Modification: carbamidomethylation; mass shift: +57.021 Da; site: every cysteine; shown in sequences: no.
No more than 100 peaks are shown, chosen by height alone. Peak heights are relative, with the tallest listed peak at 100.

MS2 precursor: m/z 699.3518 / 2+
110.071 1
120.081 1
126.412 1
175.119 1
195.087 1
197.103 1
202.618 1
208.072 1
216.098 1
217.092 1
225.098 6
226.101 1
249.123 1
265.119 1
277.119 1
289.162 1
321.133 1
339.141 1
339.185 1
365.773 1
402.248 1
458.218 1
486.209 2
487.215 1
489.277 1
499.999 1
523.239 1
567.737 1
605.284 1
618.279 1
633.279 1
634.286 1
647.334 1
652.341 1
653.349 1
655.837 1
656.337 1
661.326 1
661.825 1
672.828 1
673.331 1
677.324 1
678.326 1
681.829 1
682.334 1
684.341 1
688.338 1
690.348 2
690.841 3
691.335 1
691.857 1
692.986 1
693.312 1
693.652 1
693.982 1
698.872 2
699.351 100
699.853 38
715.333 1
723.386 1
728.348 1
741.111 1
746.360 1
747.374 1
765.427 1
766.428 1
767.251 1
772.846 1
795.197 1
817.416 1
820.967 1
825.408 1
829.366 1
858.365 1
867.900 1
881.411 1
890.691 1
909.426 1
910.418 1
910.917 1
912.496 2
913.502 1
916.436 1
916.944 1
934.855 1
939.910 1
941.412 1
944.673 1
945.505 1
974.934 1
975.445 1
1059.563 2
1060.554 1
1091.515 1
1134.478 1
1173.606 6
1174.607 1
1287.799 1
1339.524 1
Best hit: SHNFFLYSLNR
Confidence: 99%
Modified residues: none
Formula: C65H92N18O17
Mass error: +0.2 ppm
Neutral mass: 1396.689 Da
Residues whose order the peaks leave open: none
Interpreted peaks: 175.119: y1, 289.162: y2, 402.248: y3, 489.277: y4, 652.341: y5, 765.427: y6, 912.496: y7, 1059.563: y8, 1173.606: y9, 655.837: y10++, 225.098: b2, 339.141: b3, 486.209: b4, 633.279: b5, 746.360: b6, 909.426: b7, 321.133: b3-H2O, 728.348: b6-H2O, 197.103: a2, 458.218: a4, 605.284: a5, 690.348: precursor-H2O++, 690.841: precursor-NH3++, 699.351: precursor++, 110.071: imm H, 120.081: imm F, 226.101: b2 isotope, 487.215: b4 isotope, 634.286: b5 isotope, 653.349: y5 isotope, 656.337: y10++ isotope, 699.853: precursor++ isotope, 766.428: y6 isotope, 913.502: y7 isotope, 1174.607: y9 isotope

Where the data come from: Sample conditions: run type: standard. The fragmentation method was HCD. These are synthetic peptides, not a digest.